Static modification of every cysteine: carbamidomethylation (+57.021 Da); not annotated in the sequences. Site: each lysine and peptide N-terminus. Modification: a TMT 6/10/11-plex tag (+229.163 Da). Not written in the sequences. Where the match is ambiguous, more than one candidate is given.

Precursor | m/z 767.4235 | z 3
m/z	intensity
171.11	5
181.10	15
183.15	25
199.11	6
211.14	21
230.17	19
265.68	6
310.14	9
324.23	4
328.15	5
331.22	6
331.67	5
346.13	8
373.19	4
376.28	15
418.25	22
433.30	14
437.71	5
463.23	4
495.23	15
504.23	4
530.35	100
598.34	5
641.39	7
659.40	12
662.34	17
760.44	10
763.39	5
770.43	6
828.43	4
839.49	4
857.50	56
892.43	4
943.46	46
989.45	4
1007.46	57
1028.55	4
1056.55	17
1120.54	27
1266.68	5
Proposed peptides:
#1 TSPM[Oxidation]TEDLPLLPTEPGK, 0.90
#2 TSP[Oxidation]MTEDLPLLPTEPGK, 0.10
Same sequence; the site is what is uncertain.
Modifications: oxidation on M4; Molecular formula: C96[13C]8H172N20[15N]2O33S; Calculated mass: 2299.2387 Da; Precursor mass error: +4.3 ppm; Share of listed intensity explained: 92%; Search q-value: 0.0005
Annotated peaks under the best match: 376.28 y1 +K; 433.30 y2 +G; 530.35 y3 +P; 265.68 y3++; 659.40 y4 +E; 760.44 y5 +T; 857.50 y6 +P; 331.22 b1 +T; 418.25 b2 +S; 662.34 b4 +PM[Oxidation]; 763.39 b5 +T; 892.43 b6 +E; 1007.46 b7 +D; 1120.54 b8 +L; 641.39 y4-H2O; 839.49 y6-H2O; 598.34 b4-CH4SO; 828.43 b6-CH4SO; 943.46 b7-CH4SO; 989.45 b7-H2O; 1056.55 b8-CH4SO; 1266.68 b10-CH4SO; 171.11 int(PT-CO); 181.10 int(PT-H2O); 183.15 int(LP-CO); 199.11 int(PT); 211.14 int(LP); 310.14 int(PTE-H2O); 324.23 int(LPL); 328.15 int(PTE); 346.13 int(TED); 230.17 tag ion

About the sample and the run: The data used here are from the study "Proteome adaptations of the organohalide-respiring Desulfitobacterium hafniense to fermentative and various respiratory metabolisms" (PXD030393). The sample was taken from Desulfitobacterium hafniense DCB-2. Sample conditions: strain: DCB-2; material: cells; extract: OFF-Gel peptide fraction; fraction: 01. Enzyme used for proteolysis: trypsin. Run on Orbitrap Fusion Lumos, fragmented with HCD.